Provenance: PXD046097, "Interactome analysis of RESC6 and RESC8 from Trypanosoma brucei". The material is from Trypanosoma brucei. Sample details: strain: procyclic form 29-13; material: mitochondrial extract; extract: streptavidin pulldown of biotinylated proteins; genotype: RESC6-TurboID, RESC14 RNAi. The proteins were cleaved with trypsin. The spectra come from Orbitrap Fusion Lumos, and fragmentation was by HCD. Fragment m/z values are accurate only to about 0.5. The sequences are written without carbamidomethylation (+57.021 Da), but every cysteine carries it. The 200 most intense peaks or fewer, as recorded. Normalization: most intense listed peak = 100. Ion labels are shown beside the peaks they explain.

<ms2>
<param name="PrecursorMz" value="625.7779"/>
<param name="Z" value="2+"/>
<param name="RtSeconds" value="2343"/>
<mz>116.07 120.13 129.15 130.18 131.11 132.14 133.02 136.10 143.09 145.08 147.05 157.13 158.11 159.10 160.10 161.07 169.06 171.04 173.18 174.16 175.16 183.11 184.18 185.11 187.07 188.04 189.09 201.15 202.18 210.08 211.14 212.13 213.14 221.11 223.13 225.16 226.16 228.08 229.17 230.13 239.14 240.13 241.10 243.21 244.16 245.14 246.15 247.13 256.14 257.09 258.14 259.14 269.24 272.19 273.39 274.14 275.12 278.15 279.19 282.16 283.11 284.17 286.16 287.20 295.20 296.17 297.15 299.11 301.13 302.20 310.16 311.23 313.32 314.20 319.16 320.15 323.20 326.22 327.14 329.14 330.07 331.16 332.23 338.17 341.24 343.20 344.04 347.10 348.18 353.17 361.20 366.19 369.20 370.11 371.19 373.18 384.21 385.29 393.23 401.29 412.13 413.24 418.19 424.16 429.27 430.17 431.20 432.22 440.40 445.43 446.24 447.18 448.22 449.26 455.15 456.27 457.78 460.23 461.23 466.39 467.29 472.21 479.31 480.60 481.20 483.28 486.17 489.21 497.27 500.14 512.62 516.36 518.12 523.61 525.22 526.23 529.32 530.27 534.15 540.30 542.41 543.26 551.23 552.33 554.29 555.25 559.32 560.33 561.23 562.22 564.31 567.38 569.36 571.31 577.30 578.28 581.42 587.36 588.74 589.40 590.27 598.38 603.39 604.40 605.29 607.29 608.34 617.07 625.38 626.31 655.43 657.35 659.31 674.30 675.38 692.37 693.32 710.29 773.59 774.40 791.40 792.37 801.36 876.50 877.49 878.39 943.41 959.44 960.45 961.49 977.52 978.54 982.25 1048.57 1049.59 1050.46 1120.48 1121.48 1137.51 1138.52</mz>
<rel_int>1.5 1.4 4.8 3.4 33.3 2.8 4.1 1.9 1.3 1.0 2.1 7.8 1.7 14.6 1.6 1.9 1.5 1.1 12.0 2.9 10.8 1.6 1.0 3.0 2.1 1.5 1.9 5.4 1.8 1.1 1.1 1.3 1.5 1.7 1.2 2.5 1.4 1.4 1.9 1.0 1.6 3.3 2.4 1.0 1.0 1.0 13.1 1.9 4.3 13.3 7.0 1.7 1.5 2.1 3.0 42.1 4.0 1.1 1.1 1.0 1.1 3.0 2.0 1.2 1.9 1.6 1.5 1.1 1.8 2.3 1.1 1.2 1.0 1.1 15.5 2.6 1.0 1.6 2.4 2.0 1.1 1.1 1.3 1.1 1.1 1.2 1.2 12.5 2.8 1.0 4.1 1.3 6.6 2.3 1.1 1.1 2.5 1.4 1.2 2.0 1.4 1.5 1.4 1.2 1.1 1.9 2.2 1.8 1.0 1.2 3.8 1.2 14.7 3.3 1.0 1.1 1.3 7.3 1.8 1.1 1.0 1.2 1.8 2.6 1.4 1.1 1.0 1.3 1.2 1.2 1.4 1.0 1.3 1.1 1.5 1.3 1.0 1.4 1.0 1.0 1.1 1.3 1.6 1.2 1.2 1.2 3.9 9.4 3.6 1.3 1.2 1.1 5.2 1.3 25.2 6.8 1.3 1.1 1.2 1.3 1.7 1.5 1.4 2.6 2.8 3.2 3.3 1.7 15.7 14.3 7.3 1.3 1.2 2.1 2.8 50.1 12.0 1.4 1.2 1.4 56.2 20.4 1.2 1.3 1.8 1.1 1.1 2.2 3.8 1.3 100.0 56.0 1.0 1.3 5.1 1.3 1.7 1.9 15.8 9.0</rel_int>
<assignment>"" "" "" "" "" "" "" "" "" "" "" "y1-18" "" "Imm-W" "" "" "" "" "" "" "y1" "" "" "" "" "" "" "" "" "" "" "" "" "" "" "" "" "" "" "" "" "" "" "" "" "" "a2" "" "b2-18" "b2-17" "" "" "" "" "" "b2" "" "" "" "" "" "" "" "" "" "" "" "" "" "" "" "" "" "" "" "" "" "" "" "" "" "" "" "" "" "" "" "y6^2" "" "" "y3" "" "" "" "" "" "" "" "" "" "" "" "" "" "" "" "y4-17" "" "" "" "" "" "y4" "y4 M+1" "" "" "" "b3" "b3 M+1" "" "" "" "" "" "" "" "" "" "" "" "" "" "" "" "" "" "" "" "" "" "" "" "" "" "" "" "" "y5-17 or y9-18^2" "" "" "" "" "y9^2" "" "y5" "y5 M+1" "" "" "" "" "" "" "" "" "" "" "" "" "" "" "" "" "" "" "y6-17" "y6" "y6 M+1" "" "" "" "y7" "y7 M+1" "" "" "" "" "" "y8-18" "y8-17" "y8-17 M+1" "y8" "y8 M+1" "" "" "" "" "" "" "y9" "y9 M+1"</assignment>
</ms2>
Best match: ICWVDESGER
Probability: 99%
Alternative assignments: none
Modifications: only the fixed ones; Theoretical neutral mass: 1249.5397 Da; Matched intensity: 58%; Bond coverage: 8 of 9; Order not shown by the fragments: G8-E9